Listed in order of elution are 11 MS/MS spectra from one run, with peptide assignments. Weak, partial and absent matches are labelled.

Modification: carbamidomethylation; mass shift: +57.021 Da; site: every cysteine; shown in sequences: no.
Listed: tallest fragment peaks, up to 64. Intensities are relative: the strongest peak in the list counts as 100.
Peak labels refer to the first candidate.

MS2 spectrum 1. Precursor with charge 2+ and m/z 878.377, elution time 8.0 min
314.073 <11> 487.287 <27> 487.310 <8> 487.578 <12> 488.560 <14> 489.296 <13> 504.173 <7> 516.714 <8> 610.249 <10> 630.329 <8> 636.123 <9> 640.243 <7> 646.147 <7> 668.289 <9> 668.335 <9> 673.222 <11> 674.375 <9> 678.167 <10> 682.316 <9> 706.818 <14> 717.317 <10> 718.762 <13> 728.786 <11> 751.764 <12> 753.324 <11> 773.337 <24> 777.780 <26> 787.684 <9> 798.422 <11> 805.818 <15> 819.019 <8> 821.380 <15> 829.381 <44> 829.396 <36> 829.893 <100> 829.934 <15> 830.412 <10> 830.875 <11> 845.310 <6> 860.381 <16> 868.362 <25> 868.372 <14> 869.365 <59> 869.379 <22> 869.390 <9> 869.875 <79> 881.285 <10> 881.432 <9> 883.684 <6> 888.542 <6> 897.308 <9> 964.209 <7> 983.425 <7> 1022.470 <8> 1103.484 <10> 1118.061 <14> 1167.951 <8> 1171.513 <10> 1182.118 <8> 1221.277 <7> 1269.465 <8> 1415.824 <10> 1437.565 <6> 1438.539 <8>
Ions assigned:
  487.287 y5
  983.425 y9
  773.337 b7
  860.381 b8 +S
  1269.465 b11 +NQS(+79.97)
  1437.565 b13 +PA
  798.422 y8-H3PO4
  805.818 y15-NH3²⁺
  668.289 b6-H2O
  1171.513 b11-H3PO4
  829.381 precursor-H3PO4²⁺
  869.365 precursor-H2O²⁺
  869.875 precursor-NH3²⁺
Proposed peptides:
- KPEEDSSSNQS(+79.97)PAATK: 85%
- KPEEDSSS(+79.97)NQSPAATK: 5%
Too few site-determining ions to place the modification firmly.
Source protein: Reticulon-1 (RTN1, Q16799)
Precursor neutral mass: 1754.739 Da

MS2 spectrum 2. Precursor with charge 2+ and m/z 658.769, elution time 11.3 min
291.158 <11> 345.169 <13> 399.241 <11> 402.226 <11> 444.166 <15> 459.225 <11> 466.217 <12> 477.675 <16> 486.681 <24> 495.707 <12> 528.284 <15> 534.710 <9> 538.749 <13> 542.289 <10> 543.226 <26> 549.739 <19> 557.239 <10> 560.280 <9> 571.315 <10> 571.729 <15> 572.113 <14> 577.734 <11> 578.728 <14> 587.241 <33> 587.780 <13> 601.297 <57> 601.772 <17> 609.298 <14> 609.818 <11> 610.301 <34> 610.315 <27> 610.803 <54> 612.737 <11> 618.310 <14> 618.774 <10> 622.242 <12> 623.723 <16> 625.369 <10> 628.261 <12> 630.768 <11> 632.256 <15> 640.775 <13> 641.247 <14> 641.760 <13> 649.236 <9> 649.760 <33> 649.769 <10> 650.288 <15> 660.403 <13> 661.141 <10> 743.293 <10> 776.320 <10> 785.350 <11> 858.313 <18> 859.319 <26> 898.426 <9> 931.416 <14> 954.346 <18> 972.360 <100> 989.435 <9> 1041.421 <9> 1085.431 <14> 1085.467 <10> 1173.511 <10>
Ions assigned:
  743.293 y5
  858.313 y6 +D
  972.360 y7 +N
  486.681 y7²⁺
  1085.431 y8 +L
  543.226 y8²⁺
  459.225 b5
  954.346 y7-H2O
  477.675 y7-H2O²⁺
  534.710 y8-NH3²⁺
  577.734 y9-H2O²⁺
  649.760 precursor-H2O²⁺
Proposed peptides:
- GSSLNDTY(+79.97)HSR: 90%
Source protein: E3 ubiquitin-protein ligase MARCHF7 (MARCHF7, Q9H992)
Precursor neutral mass: 1315.523 Da

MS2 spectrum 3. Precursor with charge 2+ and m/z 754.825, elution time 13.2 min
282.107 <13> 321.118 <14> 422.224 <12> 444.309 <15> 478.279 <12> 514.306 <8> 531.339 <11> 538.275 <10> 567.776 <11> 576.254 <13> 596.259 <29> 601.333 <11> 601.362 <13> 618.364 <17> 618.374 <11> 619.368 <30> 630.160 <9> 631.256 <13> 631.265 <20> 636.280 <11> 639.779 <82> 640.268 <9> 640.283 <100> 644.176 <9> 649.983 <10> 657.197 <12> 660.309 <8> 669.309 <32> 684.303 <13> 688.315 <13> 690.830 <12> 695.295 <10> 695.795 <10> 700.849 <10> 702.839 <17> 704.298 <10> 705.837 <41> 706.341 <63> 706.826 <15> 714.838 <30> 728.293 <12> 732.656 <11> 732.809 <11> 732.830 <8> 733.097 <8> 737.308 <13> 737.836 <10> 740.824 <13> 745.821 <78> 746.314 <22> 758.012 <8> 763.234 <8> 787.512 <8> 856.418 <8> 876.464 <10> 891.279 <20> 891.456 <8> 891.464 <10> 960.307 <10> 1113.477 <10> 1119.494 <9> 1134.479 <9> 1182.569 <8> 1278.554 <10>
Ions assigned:
  444.309 y3 +LRR
  531.339 y4 +S
  618.364 y5 +S
  891.464 y8 +GSE
  1134.479 y9 +Y(+79.97)
  596.259 y10²⁺ +G
  1278.554 y11 +S
  639.779 y11²⁺
  704.298 y12²⁺ +E
  891.279 b8
  514.306 y4-NH3
  601.333 y5-NH3
  631.265 y11-NH3²⁺
  695.295 y12-H2O²⁺
  695.795 y12-NH3²⁺
  657.197 b6-H2O
  960.307 b9-H2O
  705.837 precursor-H3PO4²⁺
  745.821 precursor-H2O²⁺
  746.314 precursor-NH3²⁺
  640.283 y11²⁺ M+1
  706.341 precursor-H3PO4²⁺ M+1
Proposed peptides:
- TESGY(+79.97)GSESSLRR: 99%
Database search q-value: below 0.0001
Source protein: Ceramide transfer protein (CERT1, Q9Y5P4)
Precursor neutral mass: 1507.635 Da

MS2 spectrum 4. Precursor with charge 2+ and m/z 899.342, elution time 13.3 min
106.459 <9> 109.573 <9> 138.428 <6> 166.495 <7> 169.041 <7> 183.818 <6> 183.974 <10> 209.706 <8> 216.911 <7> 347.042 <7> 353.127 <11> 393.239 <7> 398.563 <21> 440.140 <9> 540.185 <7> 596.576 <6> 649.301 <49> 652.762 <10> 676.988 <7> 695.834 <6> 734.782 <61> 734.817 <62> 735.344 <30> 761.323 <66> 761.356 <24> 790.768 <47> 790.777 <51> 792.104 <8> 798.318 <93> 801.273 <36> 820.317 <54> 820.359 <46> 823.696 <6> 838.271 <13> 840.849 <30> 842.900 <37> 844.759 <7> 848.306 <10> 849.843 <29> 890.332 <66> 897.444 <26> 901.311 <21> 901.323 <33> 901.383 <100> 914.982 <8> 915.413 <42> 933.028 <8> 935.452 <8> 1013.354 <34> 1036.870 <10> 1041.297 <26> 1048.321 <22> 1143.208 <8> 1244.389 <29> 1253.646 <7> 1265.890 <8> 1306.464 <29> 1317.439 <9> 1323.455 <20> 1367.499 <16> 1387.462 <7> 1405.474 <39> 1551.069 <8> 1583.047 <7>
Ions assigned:
  820.317 y6
  1323.455 y9 +PYY(+79.97)
  798.318 y12²⁺ +SGK
  735.344 b7
  1306.464 y9-NH3
  1317.439 b10-H2O
  890.332 precursor-H2O²⁺
Proposed peptides:
- SDSGKPYY(+79.97)Y(+79.97)NSQTK: 65%
- SDSGKPY(+79.97)YY(+79.97)NSQTK: 15%
- SDSGKPY(+79.97)Y(+79.97)YNSQTK: 5%
Too few site-determining ions to place the modification firmly.
Source protein: Pre-mRNA-processing factor 40 homolog A (PRPF40A, O75400)
Precursor neutral mass: 1796.669 Da

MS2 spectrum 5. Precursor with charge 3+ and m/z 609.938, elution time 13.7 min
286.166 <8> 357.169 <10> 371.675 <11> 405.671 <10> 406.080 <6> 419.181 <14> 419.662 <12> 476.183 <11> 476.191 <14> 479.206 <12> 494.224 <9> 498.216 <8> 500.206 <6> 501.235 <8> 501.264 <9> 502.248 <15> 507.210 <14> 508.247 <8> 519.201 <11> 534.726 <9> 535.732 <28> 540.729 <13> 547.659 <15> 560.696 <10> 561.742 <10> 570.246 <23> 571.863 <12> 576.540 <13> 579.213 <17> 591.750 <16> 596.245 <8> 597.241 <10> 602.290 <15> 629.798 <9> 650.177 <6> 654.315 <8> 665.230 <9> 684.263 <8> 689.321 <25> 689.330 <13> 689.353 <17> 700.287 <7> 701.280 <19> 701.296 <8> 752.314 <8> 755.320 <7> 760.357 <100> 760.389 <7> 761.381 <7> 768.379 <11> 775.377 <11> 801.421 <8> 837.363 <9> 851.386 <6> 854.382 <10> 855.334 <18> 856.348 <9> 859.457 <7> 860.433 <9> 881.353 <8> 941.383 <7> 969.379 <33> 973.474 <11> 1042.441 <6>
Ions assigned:
  501.235 y4
  602.290 y5 +T
  689.321 y6 +S
  760.357 y7 +A
  973.474 y9 +NV
  855.334 b8
  969.379 b9 +N
  534.726 b10²⁺ +V
  570.246 b11²⁺ +A
  371.675 y7-H2O²⁺
  419.662 b8-NH3²⁺
  476.191 b9-H2O²⁺
  941.383 a9
Proposed peptides:
- RQSSGS(+79.97)ATNVASTPDNR: 30%
- RQSS(+79.97)GSATNVASTPDNR: 30%
- RQS(+79.97)SGSATNVASTPDNR: 30%
Too few site-determining ions to place the modification firmly.
Source protein: CLIP-associating protein 1 (CLASP1, Q7Z460)
Precursor neutral mass: 1826.792 Da

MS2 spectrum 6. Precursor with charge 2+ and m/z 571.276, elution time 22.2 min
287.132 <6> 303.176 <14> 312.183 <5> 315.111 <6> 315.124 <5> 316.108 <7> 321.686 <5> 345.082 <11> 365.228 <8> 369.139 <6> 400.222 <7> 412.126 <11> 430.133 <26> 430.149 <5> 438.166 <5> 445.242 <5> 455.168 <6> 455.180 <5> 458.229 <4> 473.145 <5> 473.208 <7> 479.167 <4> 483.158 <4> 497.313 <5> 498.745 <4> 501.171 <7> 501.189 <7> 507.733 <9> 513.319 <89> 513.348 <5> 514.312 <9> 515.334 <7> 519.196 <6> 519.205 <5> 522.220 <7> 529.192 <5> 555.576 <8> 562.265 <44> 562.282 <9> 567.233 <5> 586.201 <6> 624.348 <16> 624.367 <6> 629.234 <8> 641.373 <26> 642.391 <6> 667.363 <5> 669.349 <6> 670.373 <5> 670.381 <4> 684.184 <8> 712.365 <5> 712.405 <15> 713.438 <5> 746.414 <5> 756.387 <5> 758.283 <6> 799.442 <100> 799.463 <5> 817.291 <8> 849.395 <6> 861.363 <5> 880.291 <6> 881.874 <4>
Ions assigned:
  303.176 y3 +AGR
  513.319 y5 +PL
  641.373 y6 +Q
  712.405 y7 +A
  799.442 y8 +S
  400.222 y8²⁺
  430.133 b3 +Y(+79.97)VS
  501.171 b4 +A
  629.234 b5 +Q
  624.348 y6-NH3
  412.126 b3-H2O
  483.158 b4-H2O
  315.111 a2
  562.265 precursor-H2O²⁺
  287.132 internal SAQ
Proposed peptides:
- Y(+79.97)VSAQPLAGR: 99%
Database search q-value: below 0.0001
Source protein: Gamma-tubulin complex component 2 (TUBGCP2, Q9BSJ2)
Precursor neutral mass: 1140.537 Da

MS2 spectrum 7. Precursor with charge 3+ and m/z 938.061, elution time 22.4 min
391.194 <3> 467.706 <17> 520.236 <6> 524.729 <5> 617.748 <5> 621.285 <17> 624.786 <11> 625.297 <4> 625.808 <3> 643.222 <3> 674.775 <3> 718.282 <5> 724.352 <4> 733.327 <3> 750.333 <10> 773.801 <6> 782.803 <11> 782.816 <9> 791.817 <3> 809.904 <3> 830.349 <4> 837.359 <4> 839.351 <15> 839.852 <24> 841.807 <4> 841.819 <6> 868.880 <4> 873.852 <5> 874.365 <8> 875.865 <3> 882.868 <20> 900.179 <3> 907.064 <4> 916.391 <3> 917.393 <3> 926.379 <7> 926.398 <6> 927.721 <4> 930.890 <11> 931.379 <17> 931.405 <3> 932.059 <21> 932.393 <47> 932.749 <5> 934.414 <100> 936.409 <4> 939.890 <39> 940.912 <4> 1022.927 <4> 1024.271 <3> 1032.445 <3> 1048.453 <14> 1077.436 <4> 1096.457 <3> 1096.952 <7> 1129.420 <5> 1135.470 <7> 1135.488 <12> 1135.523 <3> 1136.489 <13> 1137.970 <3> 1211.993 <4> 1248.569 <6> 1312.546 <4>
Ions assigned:
  391.194 y3 +SER
  520.236 y4 +E
  621.285 y5 +T
  750.333 y6 +E
  837.359 y7 +S
  934.414 y8 +P
  467.706 y8²⁺
  1048.453 y9 +N
  524.729 y9²⁺
  1135.488 y10 +S
  1248.569 y11 +L
  624.786 y11²⁺
  868.880 y16²⁺
  617.748 b11²⁺
  674.775 b12²⁺ +N
  718.282 b13²⁺ +S
  782.803 b14²⁺ +E
  839.351 b15²⁺ +L
  882.868 b16²⁺ +S
  939.890 b17²⁺ +N
  1096.457 b20²⁺ +PSE
  916.391 y8-H2O
  917.393 y8-NH3
  773.801 b14-H2O²⁺
  830.349 b15-H2O²⁺
  873.852 b16-H2O²⁺
  874.365 b16-NH3²⁺
  930.890 b17-H2O²⁺
  931.379 b17-NH3²⁺
  1022.927 b19-H2O²⁺
  1137.970 b21-H2O²⁺
  932.059 precursor-H2O³⁺
  932.393 precursor-NH3³⁺
  839.852 b15²⁺ M+1
  1136.489 y10 M+1
Proposed peptides:
- RGPNYTSGY(+79.97)GTNSELSNPSETESER: 55%
- RGPNY(+79.97)TSGYGTNSELSNPSETESER: 40%
Too few site-determining ions to place the modification firmly.
Source protein: RNA-binding protein FXR1 (FXR1, P51114)
Precursor neutral mass: 2811.161 Da

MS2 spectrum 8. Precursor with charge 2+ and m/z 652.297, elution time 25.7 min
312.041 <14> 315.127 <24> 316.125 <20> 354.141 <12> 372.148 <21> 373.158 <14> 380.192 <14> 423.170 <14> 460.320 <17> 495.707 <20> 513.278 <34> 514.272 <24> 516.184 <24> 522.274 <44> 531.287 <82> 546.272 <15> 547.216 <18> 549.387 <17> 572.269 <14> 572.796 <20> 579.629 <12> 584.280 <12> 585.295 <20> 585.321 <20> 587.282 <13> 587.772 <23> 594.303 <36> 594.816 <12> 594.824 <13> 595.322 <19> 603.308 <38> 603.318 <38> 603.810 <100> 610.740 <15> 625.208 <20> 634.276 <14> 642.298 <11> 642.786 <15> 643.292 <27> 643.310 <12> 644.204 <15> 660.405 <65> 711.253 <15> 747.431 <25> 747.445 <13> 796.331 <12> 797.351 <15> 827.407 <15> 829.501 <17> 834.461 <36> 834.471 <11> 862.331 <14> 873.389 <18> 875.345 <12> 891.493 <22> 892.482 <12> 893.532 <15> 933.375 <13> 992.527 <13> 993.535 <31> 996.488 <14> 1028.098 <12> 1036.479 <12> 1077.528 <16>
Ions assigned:
  660.405 y6
  747.431 y7 +S
  834.471 y8 +S
  891.493 y9 +G
  992.527 y10 +T
  644.204 b7
  531.287 y11-H3PO4²⁺
  315.127 b4-H3PO4
  372.148 b5-H3PO4
  603.308 precursor-H3PO4²⁺
  643.292 precursor-H2O²⁺
Proposed peptides:
- SGS(+79.97)TGSSLSVSVR: 50%
- SGST(+79.97)GSSLSVSVR: 30%
- S(+79.97)GSTGSSLSVSVR: 20%
Too few site-determining ions to place the modification firmly.
Source protein: Brefeldin A-inhibited guanine nucleotide-exchange protein 3 (ARFGEF3, Q5TH69)
Precursor neutral mass: 1302.579 Da

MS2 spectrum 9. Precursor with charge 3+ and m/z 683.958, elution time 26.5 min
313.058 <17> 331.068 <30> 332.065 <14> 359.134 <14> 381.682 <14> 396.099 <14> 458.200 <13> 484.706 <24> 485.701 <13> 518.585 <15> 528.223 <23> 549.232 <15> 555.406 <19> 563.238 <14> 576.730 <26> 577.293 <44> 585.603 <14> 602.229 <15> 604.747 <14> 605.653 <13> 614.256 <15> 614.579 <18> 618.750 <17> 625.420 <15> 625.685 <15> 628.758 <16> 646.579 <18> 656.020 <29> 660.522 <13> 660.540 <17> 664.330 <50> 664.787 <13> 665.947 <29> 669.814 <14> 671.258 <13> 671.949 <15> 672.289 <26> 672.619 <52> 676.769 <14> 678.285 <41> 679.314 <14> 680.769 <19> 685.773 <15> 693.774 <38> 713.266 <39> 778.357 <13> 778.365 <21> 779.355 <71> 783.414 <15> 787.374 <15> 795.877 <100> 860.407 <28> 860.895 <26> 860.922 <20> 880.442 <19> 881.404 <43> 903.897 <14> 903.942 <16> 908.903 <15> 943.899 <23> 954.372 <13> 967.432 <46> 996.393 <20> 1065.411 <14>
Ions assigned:
  577.293 y5
  664.330 y6 +S
  779.355 y7 +D
  967.432 y9 +ST
  795.877 y14²⁺
  860.407 y15²⁺ +E
  331.068 b2 +Y(+79.97)S
  713.266 b5 +EPR
  996.393 b7 +PW
  693.774 b11²⁺
  787.374 y14-NH3²⁺
  313.058 b2-H2O
  1065.411 b8-H2O
  576.730 b9-H2O²⁺
  678.285 precursor-NH3³⁺
Proposed peptides:
- Y(+79.97)SEPRPWSSTDSDSSLR: 95%
Source protein: R3H domain-containing protein 1 (R3HDM1, Q15032)
Precursor neutral mass: 2048.852 Da

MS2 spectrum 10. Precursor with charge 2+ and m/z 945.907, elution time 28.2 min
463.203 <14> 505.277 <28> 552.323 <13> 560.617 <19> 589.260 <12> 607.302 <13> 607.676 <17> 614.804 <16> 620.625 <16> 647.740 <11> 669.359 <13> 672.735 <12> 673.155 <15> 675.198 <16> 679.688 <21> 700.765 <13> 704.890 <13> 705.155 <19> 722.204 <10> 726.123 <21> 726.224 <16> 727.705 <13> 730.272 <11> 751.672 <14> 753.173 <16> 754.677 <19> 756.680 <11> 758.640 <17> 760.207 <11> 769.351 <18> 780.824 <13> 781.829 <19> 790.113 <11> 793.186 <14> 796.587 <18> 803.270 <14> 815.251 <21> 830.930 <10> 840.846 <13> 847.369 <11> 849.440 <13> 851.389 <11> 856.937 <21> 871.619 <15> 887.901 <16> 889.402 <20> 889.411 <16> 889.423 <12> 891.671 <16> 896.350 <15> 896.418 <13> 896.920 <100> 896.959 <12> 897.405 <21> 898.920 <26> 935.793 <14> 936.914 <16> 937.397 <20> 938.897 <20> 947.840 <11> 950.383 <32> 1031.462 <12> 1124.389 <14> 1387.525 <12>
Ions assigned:
  505.277 y4
  552.323 b5
  847.369 b8 +GS(+79.97)A
  1031.462 b10 +PS
  896.920 precursor-H3PO4²⁺
  936.914 precursor-H2O²⁺
  937.397 precursor-NH3²⁺
Proposed peptides:
- TVLHTGS(+79.97)APSSST(+79.97)PFNK: 25%
- TVLHTGS(+79.97)APSSS(+79.97)TPFNK: 20%
- TVLHTGS(+79.97)APSS(+79.97)STPFNK: 15%
- TVLHTGS(+79.97)APS(+79.97)SSTPFNK: 10%
Too few site-determining ions to place the modification firmly.
Precursor neutral mass: 1889.799 Da

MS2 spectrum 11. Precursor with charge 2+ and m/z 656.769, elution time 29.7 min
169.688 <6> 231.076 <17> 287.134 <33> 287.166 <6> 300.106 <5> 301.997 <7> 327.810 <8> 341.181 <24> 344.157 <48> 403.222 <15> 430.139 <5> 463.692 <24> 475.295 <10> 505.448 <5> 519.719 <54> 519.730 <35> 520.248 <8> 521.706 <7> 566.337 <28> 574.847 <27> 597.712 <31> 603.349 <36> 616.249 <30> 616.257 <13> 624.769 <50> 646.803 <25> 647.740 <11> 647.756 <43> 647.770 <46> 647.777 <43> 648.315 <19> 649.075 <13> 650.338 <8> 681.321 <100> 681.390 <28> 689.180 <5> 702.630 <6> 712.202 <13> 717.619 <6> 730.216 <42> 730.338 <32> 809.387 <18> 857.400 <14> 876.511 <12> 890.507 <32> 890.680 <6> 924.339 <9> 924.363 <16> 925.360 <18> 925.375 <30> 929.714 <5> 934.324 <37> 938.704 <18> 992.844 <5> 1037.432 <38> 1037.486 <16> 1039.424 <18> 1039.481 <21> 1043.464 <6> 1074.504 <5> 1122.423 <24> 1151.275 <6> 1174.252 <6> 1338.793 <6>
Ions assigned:
  403.222 y3 +VER
  681.321 y5 +DY
  924.339 y6 +Y(+79.97)
  1037.432 y7 +L
  287.134 y2-NH3
  730.216 b5-NH3
  624.769 precursor-CH4SO²⁺
  647.756 precursor-H2O²⁺
Proposed peptides:
- QM(+15.99)LY(+79.97)DYVER: 98%
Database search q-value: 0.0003
Source protein: DNA polymerase delta subunit 3 (POLD3, Q15054)
Precursor neutral mass: 1311.523 Da

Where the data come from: In terms of species, the sample is from Homo sapiens. enzyme=trypsin.